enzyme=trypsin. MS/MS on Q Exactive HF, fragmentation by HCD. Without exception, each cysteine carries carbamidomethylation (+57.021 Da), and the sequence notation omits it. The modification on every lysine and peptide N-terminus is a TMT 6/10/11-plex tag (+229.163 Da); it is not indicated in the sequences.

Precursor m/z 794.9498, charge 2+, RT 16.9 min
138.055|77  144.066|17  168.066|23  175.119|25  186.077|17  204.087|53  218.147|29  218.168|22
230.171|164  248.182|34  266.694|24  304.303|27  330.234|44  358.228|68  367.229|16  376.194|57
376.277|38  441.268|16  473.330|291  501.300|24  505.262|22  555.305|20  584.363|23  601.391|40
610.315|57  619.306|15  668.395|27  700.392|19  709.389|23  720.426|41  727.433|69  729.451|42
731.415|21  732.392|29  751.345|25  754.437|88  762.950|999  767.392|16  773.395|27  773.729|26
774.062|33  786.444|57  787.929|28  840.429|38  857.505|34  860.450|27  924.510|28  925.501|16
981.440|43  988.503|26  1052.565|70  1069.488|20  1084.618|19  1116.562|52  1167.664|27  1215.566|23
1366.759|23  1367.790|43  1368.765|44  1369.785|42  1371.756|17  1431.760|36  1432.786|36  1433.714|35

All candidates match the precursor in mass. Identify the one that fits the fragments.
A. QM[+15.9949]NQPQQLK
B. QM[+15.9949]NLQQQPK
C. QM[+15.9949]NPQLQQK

QM[+15.9949]NLQQQPK, labeled B. Number of matched b and y ions: 5 for A, 13 for B and 5 for C.

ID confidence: firm
Labelled peaks:
m/z 230.171: cleaved tag
m/z 330.234: a1
m/z 358.228: b1
m/z 376.277: y1
m/z 441.268: b2-CH4SO
m/z 473.330: y2
m/z 505.262: b2
m/z 584.363: y3-NH3
m/z 601.391: y3
m/z 619.306: b3
m/z 668.395: b4-CH4SO
m/z 729.451: y4
m/z 732.392: b4
m/z 762.950: parent-CH4SO++
m/z 786.444: parent-NH3++
m/z 857.505: y5
m/z 860.450: b5
m/z 924.510: b6-CH4SO
m/z 988.503: b6
m/z 1052.565: b7-CH4SO
m/z 1084.618: y7
m/z 1116.562: b7
m/z 1167.664: y8-CH4SO